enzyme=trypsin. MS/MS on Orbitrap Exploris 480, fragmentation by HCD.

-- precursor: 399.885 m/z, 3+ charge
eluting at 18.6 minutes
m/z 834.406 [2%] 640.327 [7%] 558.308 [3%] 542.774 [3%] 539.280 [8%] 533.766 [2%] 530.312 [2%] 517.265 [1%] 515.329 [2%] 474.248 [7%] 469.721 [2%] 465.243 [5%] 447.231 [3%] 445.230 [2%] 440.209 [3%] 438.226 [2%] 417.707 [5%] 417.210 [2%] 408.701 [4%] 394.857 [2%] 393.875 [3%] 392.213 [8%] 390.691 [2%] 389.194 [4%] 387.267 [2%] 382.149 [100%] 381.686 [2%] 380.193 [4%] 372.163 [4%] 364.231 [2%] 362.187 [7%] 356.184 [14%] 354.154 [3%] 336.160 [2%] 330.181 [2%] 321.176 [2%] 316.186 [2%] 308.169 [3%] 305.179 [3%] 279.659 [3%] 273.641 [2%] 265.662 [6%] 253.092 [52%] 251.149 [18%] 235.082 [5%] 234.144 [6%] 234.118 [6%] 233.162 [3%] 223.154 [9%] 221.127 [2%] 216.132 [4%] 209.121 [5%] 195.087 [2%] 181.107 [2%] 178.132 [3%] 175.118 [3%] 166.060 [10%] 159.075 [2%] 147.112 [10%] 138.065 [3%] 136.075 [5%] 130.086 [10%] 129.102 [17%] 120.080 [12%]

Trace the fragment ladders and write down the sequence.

From precursor m/z 399.885 and charge 3+, the neutral mass comes to 1196.633 Da.

The y series is read from the C-terminus and starts from water plus a proton (19.018):
y1 147.112: +128.094 = K
y2 234.144: +87.032 = S
y3 305.179: +71.035 = A
y4 392.213: +87.034 = S
y5 539.280: +147.067 = F
y6 640.327: +101.047 = T
y8 834.406: +194.079 = a gap (could be G + H, in either order)
Beyond the last y ion, up to the whole peptide (MH+): 363.23 = a stretch of undetermined residues

b-ion series, N-terminus onward, starting at 1.007 (a proton):
b2 251.149: +250.142 = a gap (could be H + L/I, in either order)
b3 364.231: +113.082 = L/I
b5 558.308: +194.077 = a gap (could be G + H, in either order)

These singly charged ions give only part of the sequence: <250.142>L<194.077>TFSASK. Leu and Ile weigh the same, so both are written L.

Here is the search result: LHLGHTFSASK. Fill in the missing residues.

LH weighs 250.143, for the gap of 250.142.
GH weighs 194.080, for the gap of 194.077.
Calculated mass 1196.630 Da; observed 1196.633 Da.

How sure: very strong
Fragment annotation: 147.112 (y1), 234.144 (y2), 305.179 (y3), 392.213 (y4), 539.280 (y5), 640.327 (y6), 389.194 (y7++), 834.406 (y8), 417.707 (y8++), 474.248 (y9++), 542.774 (y10++), 362.187 (y10+++), 251.149 (b2), 364.231 (b3), 558.308 (b5), 279.659 (b5++), 330.181 (b6++), 447.231 (b8++), 129.102 (y1-H2O), 130.086 (y1-NH3), 216.132 (y2-H2O), 380.193 (y7-H2O++), 408.701 (y8-H2O++), 465.243 (y9-H2O++), 533.766 (y10-H2O++), 321.176 (b6-H2O++), 438.226 (b8-H2O++), 517.265 (b10-H2O++), 223.154 (a2), 393.875 (precursor-H2O+++), 308.169 (internal HLG), 445.230 (internal HLGH), 120.080 (imm F)